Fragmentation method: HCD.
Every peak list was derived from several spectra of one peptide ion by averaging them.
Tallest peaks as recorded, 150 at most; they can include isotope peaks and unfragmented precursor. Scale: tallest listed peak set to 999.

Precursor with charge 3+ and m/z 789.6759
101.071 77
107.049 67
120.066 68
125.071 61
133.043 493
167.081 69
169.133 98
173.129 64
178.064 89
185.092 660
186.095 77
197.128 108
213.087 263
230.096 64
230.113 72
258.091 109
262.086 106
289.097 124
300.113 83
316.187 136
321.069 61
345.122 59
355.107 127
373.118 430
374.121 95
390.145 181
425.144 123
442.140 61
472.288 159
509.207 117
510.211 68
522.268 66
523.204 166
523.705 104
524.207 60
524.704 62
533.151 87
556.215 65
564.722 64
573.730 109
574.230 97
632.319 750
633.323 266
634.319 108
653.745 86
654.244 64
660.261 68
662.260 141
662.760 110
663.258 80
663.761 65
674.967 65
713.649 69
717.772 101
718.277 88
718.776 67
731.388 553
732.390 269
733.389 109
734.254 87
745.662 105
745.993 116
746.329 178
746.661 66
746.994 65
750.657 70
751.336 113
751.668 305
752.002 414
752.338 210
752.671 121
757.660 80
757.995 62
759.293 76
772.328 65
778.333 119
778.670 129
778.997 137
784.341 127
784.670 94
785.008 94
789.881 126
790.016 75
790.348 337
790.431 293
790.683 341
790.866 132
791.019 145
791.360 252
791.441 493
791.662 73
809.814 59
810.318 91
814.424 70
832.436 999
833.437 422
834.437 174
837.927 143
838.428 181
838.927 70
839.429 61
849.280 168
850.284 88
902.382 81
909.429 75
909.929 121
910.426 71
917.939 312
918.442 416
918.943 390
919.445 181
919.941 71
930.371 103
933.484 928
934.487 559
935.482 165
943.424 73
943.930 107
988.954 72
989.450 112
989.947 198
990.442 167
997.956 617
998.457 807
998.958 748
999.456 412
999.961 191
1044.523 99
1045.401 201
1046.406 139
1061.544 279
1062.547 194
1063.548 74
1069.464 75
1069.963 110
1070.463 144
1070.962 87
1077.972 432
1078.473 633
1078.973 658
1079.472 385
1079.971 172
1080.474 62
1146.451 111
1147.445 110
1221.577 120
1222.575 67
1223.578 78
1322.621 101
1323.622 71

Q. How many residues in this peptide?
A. 19 amino acid residues.

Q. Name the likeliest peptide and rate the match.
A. DPC(cam)C(cam)C(cam)RPVTC(cam)QTTVC(cam)RPVT (99%)

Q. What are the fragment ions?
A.
101.071: immonium Q
120.066: y1
133.043: immonium C(cam)
169.133: int(PV-CO)
185.092: a2
186.095: a2 isotope
197.128: int(PV)
213.087: b2
230.096: int(PC(cam)-CO)
230.113: int(QT)
258.091: int(PC(cam))
262.086: int(TC(cam))
289.097: int(C(cam)Q)
316.187: y3
321.069: int(C(cam)C(cam))
345.122: a3
355.107: b3-H2O
373.118: b3
374.121: b3 isotope
390.145: int(TC(cam)Q)
425.144: b6++
472.288: y4
522.268: y9-H2O++
523.204: b8++
523.705: b8++ isotope
524.207: b8++ 2nd isotope
524.704: b8++ 3rd isotope
533.151: b4
564.722: b9-H2O++
573.730: b9++
574.230: int(C(cam)C(cam)RP)
632.319: y5
633.323: y5 isotope
634.319: y5 2nd isotope
653.745: b10++
654.244: b10++ isotope
717.772: b11++
718.277: b11++ isotope
718.776: b11++ 2nd isotope
731.388: y6
732.390: y6 isotope
733.389: y6 2nd isotope
734.254: int(PC(cam)C(cam)C(cam)R)
751.336: y18+++
759.293: b12-H2O++
809.814: b13-H2O++
810.318: b13-H2O++ isotope
814.424: y7-H2O
832.436: y7
833.437: y7 isotope
834.437: y7 2nd isotope
837.927: y14++
838.428: y14++ isotope
838.927: y14++ 2nd isotope
839.429: y14++ 3rd isotope
849.280: b6
850.284: b6 isotope
909.429: y15-NH3++
909.929: y15-NH3++ isotope
910.426: y15-NH3++ 2nd isotope
917.939: y15++
918.442: y15++ isotope
918.943: y15++ 2nd isotope
919.445: y15++ 3rd isotope
933.484: y8
934.487: y8 isotope
935.482: y8 2nd isotope
988.954: y16-H2O++
989.450: y16-NH3++
989.947: y16-NH3++ isotope
990.442: y16-NH3++ 2nd isotope
997.956: y16++
998.457: y16++ isotope
998.958: y16++ 2nd isotope
999.456: y16++ 3rd isotope
1044.523: y9-NH3
1045.401: b8
1046.406: b8 isotope
1061.544: y9
1062.547: y9 isotope
1063.548: y9 2nd isotope
1069.464: y17-NH3++
1069.963: y17-NH3++ isotope
1070.463: y17-NH3++ 2nd isotope
1070.962: y17-NH3++ 3rd isotope
1077.972: y17++
1078.473: y17++ isotope
1078.973: y17++ 2nd isotope
1079.472: y17++ 3rd isotope
1146.451: b9
1147.445: b9 isotope
1221.577: y10
1222.575: y10 isotope
1223.578: y10 2nd isotope
1322.621: y11
1323.622: y11 isotope